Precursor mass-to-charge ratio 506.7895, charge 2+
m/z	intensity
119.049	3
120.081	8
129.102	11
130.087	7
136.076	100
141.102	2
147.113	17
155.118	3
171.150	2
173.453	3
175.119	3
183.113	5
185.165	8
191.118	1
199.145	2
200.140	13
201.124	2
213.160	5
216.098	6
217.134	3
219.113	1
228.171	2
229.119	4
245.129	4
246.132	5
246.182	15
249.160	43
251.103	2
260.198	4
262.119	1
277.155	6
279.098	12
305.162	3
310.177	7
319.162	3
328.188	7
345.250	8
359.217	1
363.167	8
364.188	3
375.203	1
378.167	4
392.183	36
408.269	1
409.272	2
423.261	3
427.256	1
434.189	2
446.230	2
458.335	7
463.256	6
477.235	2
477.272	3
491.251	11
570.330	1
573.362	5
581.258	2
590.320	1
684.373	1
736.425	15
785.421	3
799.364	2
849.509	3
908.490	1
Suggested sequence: YLYDIVVK
Reliability: confident
PTMs: none
Monoisotopic mass: 1011.5641 Da
Precursor mass error: +0.4 ppm
Backbone bonds with an ion: 7 of 7
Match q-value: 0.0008
Species: Fusobacterium nucleatum
Residues whose order the peaks leave open: none
Ions assigned:
| m/z | ion |
|---|---|
| 136.076 | Y immonium |
| 249.160 | a2 |
| 392.183 | int. LYD |
| 147.113 | y1 |
| 736.425 | y6 |
| 246.182 | y2 |
| 279.098 | int. YD |
| 129.102 | y1-H2O |
| 491.251 | int. YDIV |
| 345.250 | y3 |
| 185.165 | int. IV-CO |
| 328.188 | int. DIV |
| 458.335 | y4 |
| 130.087 | y1-NH3 |
| 277.155 | b2 |
| 573.362 | y5 |
| 213.160 | int. IV |
| 229.119 | int. DI |
| 849.509 | y7 |
| 201.124 | int. DI-CO |
| 228.171 | y2-H2O |
| 199.145 | int. VV |
| 171.150 | int. VV-CO |
| 251.103 | int. YD-CO |
| 427.256 | int. DIVV |

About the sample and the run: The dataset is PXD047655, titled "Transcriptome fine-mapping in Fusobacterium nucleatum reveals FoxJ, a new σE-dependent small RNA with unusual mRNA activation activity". Sample: Fusobacterium nucleatum subsp. nucleatum ATCC 23726. Gel band excision with in-gel trypsin digestion, or reduction/alkylation, acetone precipitation, Lys-C/trypsin digestion of total protein; nanoLC-MS/MS on Orbitrap Fusion ETD with EASY-nLC 1000; MaxQuant label-free quantification. Experimental condition: strain: ATCC 23726; material: cells; genome: NZ_CP028109.1. enzyme=trypsin. Recorded with HCD fragmentation (instrument: Orbitrap Fusion).